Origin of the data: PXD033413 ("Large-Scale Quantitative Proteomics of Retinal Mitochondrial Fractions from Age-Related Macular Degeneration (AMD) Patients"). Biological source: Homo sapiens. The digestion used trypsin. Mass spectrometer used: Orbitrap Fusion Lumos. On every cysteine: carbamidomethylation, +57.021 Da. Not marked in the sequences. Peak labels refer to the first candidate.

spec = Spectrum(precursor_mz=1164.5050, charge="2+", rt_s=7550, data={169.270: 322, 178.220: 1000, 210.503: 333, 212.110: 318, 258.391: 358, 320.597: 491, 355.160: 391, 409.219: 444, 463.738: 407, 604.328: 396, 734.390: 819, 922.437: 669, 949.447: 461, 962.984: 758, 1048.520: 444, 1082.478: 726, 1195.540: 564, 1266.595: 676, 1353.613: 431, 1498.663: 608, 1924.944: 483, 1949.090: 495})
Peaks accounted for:
409.22 y_3
734.39 y_6
922.44 y_8
1082.48 y_9
1195.54 y_10
1266.60 y_11
1498.66 y_13
Peptide call: NNSYTSYTMAICGMPLDSFR
Match probability: 0.90
Mods: only the fixed ones
Molecular formula: C99H150N26O33S3
Monoisotopic mass: 2327.0021 Da
Matched intensity: 39%
Bond coverage: 7 of 19
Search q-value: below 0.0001
Organism: Homo sapiens
Neutral mass: 2326.995 Da